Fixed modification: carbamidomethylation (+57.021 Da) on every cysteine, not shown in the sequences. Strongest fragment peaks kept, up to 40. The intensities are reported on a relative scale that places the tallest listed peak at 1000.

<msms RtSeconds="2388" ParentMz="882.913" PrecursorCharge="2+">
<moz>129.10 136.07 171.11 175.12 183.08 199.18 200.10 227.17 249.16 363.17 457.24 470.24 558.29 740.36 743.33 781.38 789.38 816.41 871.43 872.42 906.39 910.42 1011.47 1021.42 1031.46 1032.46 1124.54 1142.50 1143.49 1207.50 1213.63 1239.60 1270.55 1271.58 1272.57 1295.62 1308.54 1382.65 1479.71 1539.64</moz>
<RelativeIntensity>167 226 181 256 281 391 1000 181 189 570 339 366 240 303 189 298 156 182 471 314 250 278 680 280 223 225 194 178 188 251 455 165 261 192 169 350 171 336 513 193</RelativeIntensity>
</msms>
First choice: IIETTWDYASDHGEK
Certainty: 90%
Modified residues: none
Chemical formula: C78H113N19O28
Theoretical neutral mass: 1763.8002 Da
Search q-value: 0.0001
Source protein: Ceruloplasmin (CP, P00450)
Location: 28-42
Species: Homo sapiens
Cleavage: one end was not made by the enzyme
Fragment assignments: 129.10 y1-H2O, 136.07 immonium Y, 199.18 a2, 227.17 b2, 363.17 y7-H2O 2+, 470.24 y4, 743.33 y7, 906.39 y8, 1021.42 y9, 1207.50 y10, 1308.54 y11

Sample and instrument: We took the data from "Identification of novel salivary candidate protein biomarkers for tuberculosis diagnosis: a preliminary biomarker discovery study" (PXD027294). Species: Homo sapiens. Recorded for this sample: material: saliva. The enzyme used for digestion was trypsin. Run on Q Exactive, fragmented with HCD.